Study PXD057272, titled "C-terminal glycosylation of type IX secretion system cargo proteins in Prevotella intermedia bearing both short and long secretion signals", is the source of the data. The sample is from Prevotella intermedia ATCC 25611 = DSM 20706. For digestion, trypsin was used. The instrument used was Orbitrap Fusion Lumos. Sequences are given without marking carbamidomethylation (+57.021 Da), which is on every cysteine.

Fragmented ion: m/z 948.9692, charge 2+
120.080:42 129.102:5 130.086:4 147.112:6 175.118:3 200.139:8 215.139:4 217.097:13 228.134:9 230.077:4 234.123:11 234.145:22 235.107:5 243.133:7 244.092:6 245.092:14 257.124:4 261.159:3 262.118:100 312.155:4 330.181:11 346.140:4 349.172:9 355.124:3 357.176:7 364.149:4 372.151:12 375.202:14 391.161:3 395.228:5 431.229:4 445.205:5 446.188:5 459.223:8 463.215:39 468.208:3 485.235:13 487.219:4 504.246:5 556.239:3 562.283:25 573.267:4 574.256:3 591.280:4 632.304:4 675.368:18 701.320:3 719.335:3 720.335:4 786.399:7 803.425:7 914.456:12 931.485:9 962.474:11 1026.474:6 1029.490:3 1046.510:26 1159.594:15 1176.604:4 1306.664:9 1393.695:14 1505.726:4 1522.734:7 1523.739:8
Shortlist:
  FNIESFIDQQLVNDSK, 99%
Modifications: none | Explained intensity: 87% | Bond coverage: 14 of 15 | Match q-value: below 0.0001 | From protein: Uncharacterized protein (CLI71_10700, A0A2A6ECW1) | Protein positions: 228-243 | Taxon: Prevotella intermedia | Order taken from the database: F1-N2
Assigned peaks:
- 120.080: immonium F
- 129.102: y_1-H2O
- 130.086: y_1-NH3
- 147.112: y_1
- 200.139: int. NI-CO
- 215.139: int. IE-CO
- 217.097: int. SF-H2O
- 228.134: int. NI
- 230.077: int. ND
- 234.123: a_2
- 234.145: y_2
- 235.107: int. SF
- 243.133: int. IE
- 244.092: int. DQ
- 245.092: b_2-NH3
- 257.124: int. QQ
- 261.159: int. FI
- 262.118: b_2
- 346.140: int. ESF-H2O
- 349.172: y_3
- 357.176: int. NIE
- 364.149: int. ESF
- 372.151: int. DQQ
- 375.202: b_3
- 445.205: y_4-H2O
- 446.188: y_4-NH3
- 463.215: y_4
- 485.235: int. IDQQ
- 487.219: b_4-NH3
- 504.246: b_4
- 562.283: y_5
- 573.267: b_5-H2O
- 574.256: b_5-NH3
- 591.280: b_5
- 675.368: y_6
- 720.335: b_6-H2O
- 786.399: y_7-NH3
- 803.425: y_7
- 914.456: y_8-NH3
- 931.485: y_8
- 1029.490: y_9-NH3
- 1046.510: y_9
- 1159.594: y_10
- 1306.664: y_11
- 1393.695: y_12
- 1522.734: y_13
- 1523.739: y_13 isotope